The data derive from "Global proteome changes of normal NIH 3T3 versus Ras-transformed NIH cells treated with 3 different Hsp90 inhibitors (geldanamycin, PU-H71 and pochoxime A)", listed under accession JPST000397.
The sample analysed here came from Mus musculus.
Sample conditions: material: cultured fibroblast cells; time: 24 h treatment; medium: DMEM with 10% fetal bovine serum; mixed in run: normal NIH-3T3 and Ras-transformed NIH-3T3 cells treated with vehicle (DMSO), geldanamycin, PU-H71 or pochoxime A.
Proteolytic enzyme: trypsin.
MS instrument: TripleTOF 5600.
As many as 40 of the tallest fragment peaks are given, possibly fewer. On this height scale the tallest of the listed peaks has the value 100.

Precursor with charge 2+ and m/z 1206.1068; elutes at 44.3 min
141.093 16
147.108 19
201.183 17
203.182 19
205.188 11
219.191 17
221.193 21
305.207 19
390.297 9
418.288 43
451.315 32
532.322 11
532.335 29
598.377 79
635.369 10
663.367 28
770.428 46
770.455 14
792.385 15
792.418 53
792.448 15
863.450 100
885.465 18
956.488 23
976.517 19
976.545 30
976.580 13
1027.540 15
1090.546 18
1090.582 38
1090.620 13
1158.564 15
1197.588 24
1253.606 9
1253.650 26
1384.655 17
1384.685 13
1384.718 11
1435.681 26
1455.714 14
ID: [iTRAQ8plex]-LNMEAINYMAADGDFK[iTRAQ8plex]
Assignment confidence: confident, 99%
Not ruled out: none
Formula: C92[13C]14H167N25[15N]2O32S2
Precursor mass error: -5.5 ppm
Intensity explained: 70%
Measured neutral mass: 2410.199 Da
Order not shown by the fragments: G13-D14
Assigned peaks: 390.297 [a1], 418.288 [b1], 451.315 [y1], 532.335 [b2], 598.377 [y2], 635.369 [a3], 663.367 [b3], 770.428 [y4], 792.418 [b4], 863.450 [b5], 885.465 [y5], 956.488 [y6], 976.545 [b6], 1027.540 [y7], 1090.582 [b7], 1158.564 [y8], 1197.588 [p-NH3++], 1253.650 [b8], 1384.685 [b9], 1435.681 [y10], 1455.714 [b10]